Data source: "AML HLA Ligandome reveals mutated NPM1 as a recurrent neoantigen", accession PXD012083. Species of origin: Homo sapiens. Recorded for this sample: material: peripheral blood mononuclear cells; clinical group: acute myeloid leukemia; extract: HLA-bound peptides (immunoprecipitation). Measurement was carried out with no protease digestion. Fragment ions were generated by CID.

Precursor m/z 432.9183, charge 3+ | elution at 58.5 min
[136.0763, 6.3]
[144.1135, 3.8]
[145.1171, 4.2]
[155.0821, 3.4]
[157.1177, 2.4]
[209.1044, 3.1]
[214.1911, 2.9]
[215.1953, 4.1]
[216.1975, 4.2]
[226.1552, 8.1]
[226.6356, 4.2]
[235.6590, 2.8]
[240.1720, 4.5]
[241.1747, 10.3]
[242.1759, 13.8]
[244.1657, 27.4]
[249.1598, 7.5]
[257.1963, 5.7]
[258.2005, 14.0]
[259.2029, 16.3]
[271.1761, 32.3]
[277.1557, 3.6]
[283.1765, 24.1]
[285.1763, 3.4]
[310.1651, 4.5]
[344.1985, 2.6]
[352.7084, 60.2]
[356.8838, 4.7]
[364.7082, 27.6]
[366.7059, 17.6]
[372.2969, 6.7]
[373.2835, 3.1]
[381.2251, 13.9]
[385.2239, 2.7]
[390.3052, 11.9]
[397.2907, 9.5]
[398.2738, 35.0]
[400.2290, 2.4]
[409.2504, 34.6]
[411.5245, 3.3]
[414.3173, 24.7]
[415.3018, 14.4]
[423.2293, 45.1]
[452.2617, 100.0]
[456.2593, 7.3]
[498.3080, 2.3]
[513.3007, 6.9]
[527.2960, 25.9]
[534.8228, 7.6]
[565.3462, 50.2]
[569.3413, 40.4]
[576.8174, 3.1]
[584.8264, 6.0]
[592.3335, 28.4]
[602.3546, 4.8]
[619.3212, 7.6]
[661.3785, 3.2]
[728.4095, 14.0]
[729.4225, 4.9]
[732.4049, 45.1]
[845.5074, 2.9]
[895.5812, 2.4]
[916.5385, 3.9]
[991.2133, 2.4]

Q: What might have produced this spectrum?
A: LDRLAYIAHPK (confidence 99%)

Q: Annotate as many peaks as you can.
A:
mz,ion
136.0763,Y immonium
209.1044,internal-AH
226.1552,y2-H2O+
226.6356,y4++
244.1657,y2+
249.1598,internal-YI-CO
277.1557,internal-YI
283.1765,y5++
285.1763,b5++
356.8838,y9+++
364.7082,y6++
366.7059,b6++
381.2251,y3+
385.2239,b3+
400.2290,y7++
452.2617,y4+
456.2593,internal-DRLA
498.3080,b4+
527.2960,b9++
534.8228,y9++
565.3462,y5+
569.3413,b5+
592.3335,y10++
728.4095,y6+
732.4049,b6+